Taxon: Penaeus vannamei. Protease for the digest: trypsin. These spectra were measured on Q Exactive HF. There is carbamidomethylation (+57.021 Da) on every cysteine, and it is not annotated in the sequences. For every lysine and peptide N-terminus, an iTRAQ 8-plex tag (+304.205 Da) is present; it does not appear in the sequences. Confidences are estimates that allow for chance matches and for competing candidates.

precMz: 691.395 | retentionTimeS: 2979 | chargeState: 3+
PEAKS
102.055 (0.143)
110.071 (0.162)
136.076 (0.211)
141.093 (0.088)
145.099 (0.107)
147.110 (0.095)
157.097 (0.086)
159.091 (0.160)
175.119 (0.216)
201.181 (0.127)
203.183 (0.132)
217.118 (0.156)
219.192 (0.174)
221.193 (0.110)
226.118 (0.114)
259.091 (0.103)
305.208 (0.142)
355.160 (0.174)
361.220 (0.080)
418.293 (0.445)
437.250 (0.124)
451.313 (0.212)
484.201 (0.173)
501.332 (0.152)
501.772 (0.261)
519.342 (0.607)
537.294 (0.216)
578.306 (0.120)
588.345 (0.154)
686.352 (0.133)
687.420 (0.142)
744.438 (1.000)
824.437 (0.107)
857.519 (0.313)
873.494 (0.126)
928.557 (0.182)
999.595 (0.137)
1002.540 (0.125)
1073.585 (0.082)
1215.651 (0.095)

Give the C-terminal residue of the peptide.
R, arginine.

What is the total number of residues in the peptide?
17 residues.

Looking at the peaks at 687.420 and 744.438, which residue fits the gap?
Peak-to-peak difference 57.018; matches glycine (G), residue mass 57.021.

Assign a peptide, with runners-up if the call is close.
LTPQEEAAALGVNISVR
Confidence in the match: firm
Other contenders: nothing close

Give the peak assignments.
102.055 -> immonium E, 157.097 -> internal GV, 175.119 -> y1, 226.118 -> internal PQ, 259.091 -> internal EE, 355.160 -> internal PQE, 361.220 -> y3, 418.293 -> b1, 484.201 -> internal PQEE, 501.332 -> b2-18, 519.342 -> b2, 588.345 -> y5, 687.420 -> y6, 744.438 -> y7, 857.519 -> y8, 873.494 -> b5, 928.557 -> y9, 999.595 -> y10, 1002.540 -> b6, 1073.585 -> b7, 1215.651 -> b9

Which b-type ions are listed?
b1, b2, b5, b6, b7 and b9.

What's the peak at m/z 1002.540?
The ion observed at m/z 1002.540 is b6. It represents the first 6 residues (LTPQEE), charge 1+.

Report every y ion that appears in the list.
y1, y3, y5, y6, y7, y8, y9 and y10.

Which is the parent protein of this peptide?
Putative SAP domain-containing ribonucleoprotein (C7M84_025451, A0A423TY70), residues 79 to 95.